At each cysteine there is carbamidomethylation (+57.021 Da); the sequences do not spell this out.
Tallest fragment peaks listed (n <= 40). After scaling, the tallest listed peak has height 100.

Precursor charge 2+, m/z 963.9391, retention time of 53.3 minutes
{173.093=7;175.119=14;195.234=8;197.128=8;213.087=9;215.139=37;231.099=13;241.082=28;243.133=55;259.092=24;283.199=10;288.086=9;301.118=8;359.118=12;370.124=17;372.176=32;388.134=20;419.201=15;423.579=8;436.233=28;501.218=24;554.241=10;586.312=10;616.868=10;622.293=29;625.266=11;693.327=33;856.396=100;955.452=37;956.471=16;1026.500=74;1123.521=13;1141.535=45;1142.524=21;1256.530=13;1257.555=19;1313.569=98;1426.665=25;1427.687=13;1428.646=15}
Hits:
1) IEEELGDN(+0.98)AVYAGENFR [99%]
Molecular formula: C83H123N21O32
Error: -0.3 ppm
Share of listed intensity explained: 80%
Bond coverage: 13 of 16
From protein: Enolase (MMYC01_204193, A0A175W3F4)
Residues: 417-433
Organism: Madurella mycetomatis
Precursor neutral mass: 1925.864 Da
Ions assigned: [(175.119, "y1"), (436.233, "y3"), (622.293, "y5"), (693.327, "y6"), (856.396, "y7"), (955.452, "y8"), (1026.500, "y9"), (1141.535, "y10"), (1256.530, "y11"), (1313.569, "y12"), (1426.665, "y13"), (243.133, "b2"), (372.176, "b3"), (501.218, "b4"), (419.201, "y3-NH3"), (1123.521, "y10-H2O"), (215.139, "a2"), (231.099, "int. EE-CO"), (241.082, "int. EE-H2O"), (259.092, "int. EE"), (359.118, "int. GDN(+0.98)A"), (370.124, "int. EEE-H2O"), (388.134, "int. EEE")]

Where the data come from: Sample source (organism): Madurella mycetomatis. Sample conditions: strain: MM55; material: mycelia; treatment: iron limitation; time: 7 days; medium: iron-deplete yeast nitrogen base with glucose and glutamine, pH 6.5; extract: SDS lysate, FASP tryptic digest. Proteins were cut into peptides with trypsin. Instrument and fragmentation method: Q Exactive, HCD.